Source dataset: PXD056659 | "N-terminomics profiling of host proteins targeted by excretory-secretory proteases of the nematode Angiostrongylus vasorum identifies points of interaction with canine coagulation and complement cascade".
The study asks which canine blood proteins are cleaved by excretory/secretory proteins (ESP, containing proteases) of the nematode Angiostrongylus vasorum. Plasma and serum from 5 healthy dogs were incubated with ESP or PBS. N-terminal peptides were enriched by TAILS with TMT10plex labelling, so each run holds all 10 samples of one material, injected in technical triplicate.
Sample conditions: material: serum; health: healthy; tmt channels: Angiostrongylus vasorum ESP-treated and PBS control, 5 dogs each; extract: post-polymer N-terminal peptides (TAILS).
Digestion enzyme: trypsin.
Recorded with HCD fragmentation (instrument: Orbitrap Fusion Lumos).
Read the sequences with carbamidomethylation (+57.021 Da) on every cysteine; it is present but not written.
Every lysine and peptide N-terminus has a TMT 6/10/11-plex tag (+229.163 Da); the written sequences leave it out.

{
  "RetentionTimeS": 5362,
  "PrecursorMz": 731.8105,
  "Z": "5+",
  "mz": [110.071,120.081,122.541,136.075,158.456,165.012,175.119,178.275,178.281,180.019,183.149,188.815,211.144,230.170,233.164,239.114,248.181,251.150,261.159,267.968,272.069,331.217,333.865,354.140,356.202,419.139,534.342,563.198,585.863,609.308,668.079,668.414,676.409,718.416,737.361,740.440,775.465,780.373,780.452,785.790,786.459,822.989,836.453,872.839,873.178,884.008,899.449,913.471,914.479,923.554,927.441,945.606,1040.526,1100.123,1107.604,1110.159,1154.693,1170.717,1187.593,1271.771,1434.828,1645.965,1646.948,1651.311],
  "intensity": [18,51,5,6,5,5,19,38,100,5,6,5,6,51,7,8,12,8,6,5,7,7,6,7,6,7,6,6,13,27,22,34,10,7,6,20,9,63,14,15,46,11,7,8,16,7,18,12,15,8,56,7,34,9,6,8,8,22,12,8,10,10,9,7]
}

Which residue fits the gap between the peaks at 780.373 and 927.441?
The residue matching the gap of 147.068 is phenylalanine (F), residue mass 147.068.

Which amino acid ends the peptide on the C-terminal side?
Arginine, i.e. R.

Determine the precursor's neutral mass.
M = (m/z − 1.00728) × 5 = 3654.016 Da.

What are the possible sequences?
TYDNGFLFIHTDKPIYTPQQSVKVR
Assignment confidence: secure, 99%

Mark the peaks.
175.12 = y1, 945.61 = y6, 1170.72 = y8, 585.86 = y8²⁺, 1271.77 = y9, 1434.83 = y10, 822.99 = y12²⁺, 668.08 = y13³⁺, 785.79 = y16³⁺, 331.22 = b1, 609.31 = b3, 780.37 = b5, 927.44 = b6, 1040.53 = b7, 1187.59 = b8, 899.45 = a6, 354.14 = internal HTD, 110.07 = H immonium, 120.08 = F immonium, 136.08 = Y immonium, 230.17 = tag ion, 668.41 = y13³⁺ iso1

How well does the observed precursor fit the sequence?
Expected m/z 731.8108; deviation -0.5 ppm.